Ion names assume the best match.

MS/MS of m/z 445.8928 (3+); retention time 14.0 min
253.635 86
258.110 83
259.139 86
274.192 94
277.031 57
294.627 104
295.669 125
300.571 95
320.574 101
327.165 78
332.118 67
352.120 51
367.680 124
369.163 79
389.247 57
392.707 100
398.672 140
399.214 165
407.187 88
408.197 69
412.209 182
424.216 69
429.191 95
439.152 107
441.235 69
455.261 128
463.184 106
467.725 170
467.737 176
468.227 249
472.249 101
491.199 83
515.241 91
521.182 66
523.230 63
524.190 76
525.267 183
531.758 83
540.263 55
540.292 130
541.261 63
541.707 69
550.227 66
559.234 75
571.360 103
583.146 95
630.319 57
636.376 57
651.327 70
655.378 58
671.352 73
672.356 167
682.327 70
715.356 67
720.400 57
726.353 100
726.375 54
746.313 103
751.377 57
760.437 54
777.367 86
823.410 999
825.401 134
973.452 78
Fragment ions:
ion	m/z
y2 +VR	274.192
y4 +HE	540.292
y6 +GE	726.353
y7 +P	823.410
y7^2	412.209
y5-18	651.327
y8-17^2	467.725
y9-18^2	531.758
PGEHE internal	550.227
Possible identities:
1) VGVEQPGEHEVR 90%
Calculated mass: 1334.6579 Da; Error: -1.0 ppm; Matched intensity: 27%; Bonds covered: 4 of 11; Source protein: Conserved hypothetical membrane protein (CCNA_03846, A0A0H3CG67); Position in protein: 106-117; Measured neutral mass: 1334.657 Da; Stretches of unproven order: V1-Q5, G7-E8, H9-E10, V11-R12

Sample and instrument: Sampled organism(s): Caulobacter vibrioides NA1000. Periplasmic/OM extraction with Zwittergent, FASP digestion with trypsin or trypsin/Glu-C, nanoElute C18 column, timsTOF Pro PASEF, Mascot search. Sample conditions: strain: NA1000; medium: PYE. Peptides were produced with trypsin as the protease. The instrument in this experiment was timsTOF Pro.